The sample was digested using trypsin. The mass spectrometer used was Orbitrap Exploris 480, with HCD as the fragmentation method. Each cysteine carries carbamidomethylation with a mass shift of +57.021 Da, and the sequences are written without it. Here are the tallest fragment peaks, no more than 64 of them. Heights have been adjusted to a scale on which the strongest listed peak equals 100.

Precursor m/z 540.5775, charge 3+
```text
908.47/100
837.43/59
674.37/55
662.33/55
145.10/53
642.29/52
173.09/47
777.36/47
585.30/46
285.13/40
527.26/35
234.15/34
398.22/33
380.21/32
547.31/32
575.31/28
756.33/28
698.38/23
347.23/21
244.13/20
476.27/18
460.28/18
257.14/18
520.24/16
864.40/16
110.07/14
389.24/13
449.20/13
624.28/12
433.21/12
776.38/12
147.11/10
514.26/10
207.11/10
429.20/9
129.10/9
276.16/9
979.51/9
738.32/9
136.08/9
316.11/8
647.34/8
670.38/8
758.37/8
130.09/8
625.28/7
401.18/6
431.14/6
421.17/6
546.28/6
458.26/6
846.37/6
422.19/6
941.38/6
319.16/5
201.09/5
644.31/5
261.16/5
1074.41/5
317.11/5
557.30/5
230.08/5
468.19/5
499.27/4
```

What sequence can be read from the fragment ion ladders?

Neutral mass 1618.711 Da (precursor m/z 540.5775, 3+).

The y series is read from the C-terminus and starts from water plus a proton (19.018):
y1 147.11: +128.09 = K
y2 234.15: +87.04 = S
y3 347.23: +113.08 = L/I
y4 476.27: +129.04 = E
y5 547.31: +71.04 = A
y6 662.33: +115.02 = D
y7 777.36: +115.03 = D
y8 864.40: +87.04 = S
Intact peptide (MH+) less the final y ion: 755.32 = a gap of unknown composition

With a proton (1.007) as the starting point, the b ladder from the N-terminus reads:
b2 285.13: +284.12 = a gap that fits F + H (order open)
b3 398.22: +113.09 = L/I
b4 527.26: +129.04 = E
b5 642.29: +115.03 = D
b6 756.33: +114.04 = N

Partial sequence: {284.12}LEDNSDDAELSK. L = Leu or Ile.

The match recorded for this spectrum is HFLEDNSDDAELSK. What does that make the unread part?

284.12: HF, 284.127 by calculation
Whole peptide: calculated 1618.711 Da, measured 1618.711.

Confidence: very high
Identified fragments:
110.07  immonium H
129.10  y1-H2O
130.09  y1-NH3
147.11  y1
173.09  int AE-CO
201.09  int AE
230.08  int DN
234.15  y2
257.14  a2
261.16  int FL
285.13  b2
316.11  int DAE
347.23  y3
380.21  b3-H2O
398.22  b3
422.19  b7++
429.20  int DAEL
431.14  int DDAE
458.26  y4-H2O
476.27  y4
527.26  b4
547.31  y5
624.28  b5-H2O
642.29  b5
662.33  y6
738.32  b6-H2O
756.33  b6
777.36  y7
864.40  y8